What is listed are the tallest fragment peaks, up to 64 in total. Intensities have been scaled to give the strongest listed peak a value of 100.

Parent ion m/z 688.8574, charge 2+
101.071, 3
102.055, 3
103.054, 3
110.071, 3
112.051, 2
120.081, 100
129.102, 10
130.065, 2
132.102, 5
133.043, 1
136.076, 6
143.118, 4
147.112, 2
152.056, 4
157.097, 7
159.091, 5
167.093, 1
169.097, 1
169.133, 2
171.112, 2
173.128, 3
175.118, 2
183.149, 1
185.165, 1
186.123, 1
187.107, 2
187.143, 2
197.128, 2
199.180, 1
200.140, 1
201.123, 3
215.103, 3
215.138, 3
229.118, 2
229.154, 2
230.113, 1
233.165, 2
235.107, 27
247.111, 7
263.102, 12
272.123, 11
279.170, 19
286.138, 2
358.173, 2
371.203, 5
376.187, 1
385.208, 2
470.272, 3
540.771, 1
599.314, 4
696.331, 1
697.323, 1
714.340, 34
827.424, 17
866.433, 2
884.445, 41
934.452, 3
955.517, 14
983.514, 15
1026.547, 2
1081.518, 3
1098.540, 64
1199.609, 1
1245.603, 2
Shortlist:
1. RVDVEDLGVDFL [almost certain, 99%]
Modifications: none | Elemental formula: C61H97N15O21 | Calculated monoisotopic mass: 1375.6983 Da | Precursor error: +1.4 ppm | Matched intensity: 85% | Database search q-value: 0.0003 | Protein match: Selenocysteine lyase (Scly, Q9JLI6) | Taxon: Mus musculus | Termini: one end was not made by the enzyme | Order not fixed by the main ion series: R1-D3
Assignments:
132.102 → y1 +L
279.170 → y2 +F
371.203 → b3 +RVD
470.272 → b4 +V
599.314 → b5 +E
714.340 → b6 +D
827.424 → b7 +L
884.445 → b8 +G
983.514 → b9 +V
1098.540 → b10 +D
1245.603 → b11 +F
376.187 → y3-H2O
696.331 → b6-H2O
866.433 → b8-H2O
1081.518 → b10-NH3
540.771 → b10-H2O(2+)
955.517 → a9
129.102 → GV-CO internal
143.118 → LG-CO internal
157.097 → GV internal
171.112 → LG internal
187.107 → VD-CO internal
201.123 → VE-CO internal
215.103 → VD internal
229.118 → VE internal
235.107 → DF-CO internal
263.102 → DF internal
272.123 → GVD internal
286.138 → DLG internal
385.208 → DLGV internal
102.055 → imm E
120.081 → imm F

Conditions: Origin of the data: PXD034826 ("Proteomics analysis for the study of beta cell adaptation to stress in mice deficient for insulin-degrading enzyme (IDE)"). organism=Mus musculus. The sample: strain: NOD; material: pancreatic islets. Digestion enzyme: trypsin. What were the spectra measured on? timsTOF. Fragment m/z values are singly charged equivalents where a charge could be assigned, and as recorded otherwise.